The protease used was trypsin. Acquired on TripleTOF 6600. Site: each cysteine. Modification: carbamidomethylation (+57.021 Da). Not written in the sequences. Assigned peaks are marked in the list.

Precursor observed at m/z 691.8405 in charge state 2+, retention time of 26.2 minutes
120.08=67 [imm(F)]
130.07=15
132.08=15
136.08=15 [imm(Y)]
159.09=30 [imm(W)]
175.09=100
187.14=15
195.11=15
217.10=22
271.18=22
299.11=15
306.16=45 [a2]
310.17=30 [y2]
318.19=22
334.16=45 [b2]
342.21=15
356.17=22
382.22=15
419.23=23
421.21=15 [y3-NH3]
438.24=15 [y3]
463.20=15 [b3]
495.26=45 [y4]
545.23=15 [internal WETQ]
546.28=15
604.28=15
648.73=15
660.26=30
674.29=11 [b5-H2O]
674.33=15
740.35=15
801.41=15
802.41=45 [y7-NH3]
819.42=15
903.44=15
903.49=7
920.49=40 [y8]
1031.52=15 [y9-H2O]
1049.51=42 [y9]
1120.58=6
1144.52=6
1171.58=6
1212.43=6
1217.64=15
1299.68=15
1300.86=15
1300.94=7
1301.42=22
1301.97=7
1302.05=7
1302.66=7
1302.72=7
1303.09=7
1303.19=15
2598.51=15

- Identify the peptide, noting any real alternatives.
  FWETQPVGQYK
Probability: 0.99

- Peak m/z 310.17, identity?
  It is y2 at m/z 310.17: the last 2 residues (YK), charge 1+.

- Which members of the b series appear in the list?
  b2 and b3.

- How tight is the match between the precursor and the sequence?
  From the calculated m/z, 691.8406, an error of -0.1 ppm follows.

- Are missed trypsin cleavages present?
  It has none.